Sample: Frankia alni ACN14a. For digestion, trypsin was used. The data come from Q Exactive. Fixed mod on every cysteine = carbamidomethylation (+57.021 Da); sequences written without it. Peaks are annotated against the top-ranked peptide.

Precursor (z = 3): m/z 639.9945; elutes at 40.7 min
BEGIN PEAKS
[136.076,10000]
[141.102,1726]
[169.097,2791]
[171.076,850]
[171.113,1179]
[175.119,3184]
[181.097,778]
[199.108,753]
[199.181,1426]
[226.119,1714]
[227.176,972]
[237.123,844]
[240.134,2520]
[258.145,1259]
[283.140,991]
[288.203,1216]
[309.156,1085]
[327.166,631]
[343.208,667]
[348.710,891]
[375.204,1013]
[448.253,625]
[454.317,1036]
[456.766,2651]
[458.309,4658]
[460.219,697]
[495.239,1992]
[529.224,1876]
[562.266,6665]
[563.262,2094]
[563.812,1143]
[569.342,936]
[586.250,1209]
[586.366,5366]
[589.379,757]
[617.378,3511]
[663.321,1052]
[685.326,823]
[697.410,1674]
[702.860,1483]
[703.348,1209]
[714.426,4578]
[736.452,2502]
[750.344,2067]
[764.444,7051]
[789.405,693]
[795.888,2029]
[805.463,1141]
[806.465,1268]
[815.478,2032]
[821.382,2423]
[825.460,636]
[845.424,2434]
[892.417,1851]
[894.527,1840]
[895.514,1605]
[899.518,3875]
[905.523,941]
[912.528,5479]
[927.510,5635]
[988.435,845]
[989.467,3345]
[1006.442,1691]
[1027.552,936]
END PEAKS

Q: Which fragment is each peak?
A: y1 +R (175.119) | y2 +L (288.203) | y4 +GL (458.309) | y5 +Q (586.366) | y6 +Q (714.426) | y7 +T (815.478) | y8 +P (912.528) | y8^2 (456.766) | y9 +D (1027.552) | b3 +VGT (258.145) | b7 (703.348) | b10 +STD (1006.442) | y5-NH3 (569.342) | y8-NH3^2 (448.253) | b3-H2O (240.134) | b5-H2O (460.219) | b7-H2O (685.326) | b10-H2O (988.435) | internal GL (171.113) | internal PT-H2O (181.097) | internal PT (199.108) | internal LL-CO (199.181) | internal PQ (226.119) | internal LL (227.176) | internal GPQ (283.140) | internal PTQ-H2O (309.156) | internal PTQ (327.166) | internal PQSTD (529.224) | immonium Y (136.076)

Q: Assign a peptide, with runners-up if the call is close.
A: VGTYGPQSTDPTQQGLLR
Chance of being right: 0.99
Looks chimeric with: RVVVYFYPAASTPGCTK, 3+, precursor 639.33. Ions: b4 (454.317) | y5 (562.266) | b5 (617.378) | y7 (750.344) | b6 (764.444) | y8 (821.382) | y9 (892.417) | b7 (927.510) | y10 (989.467)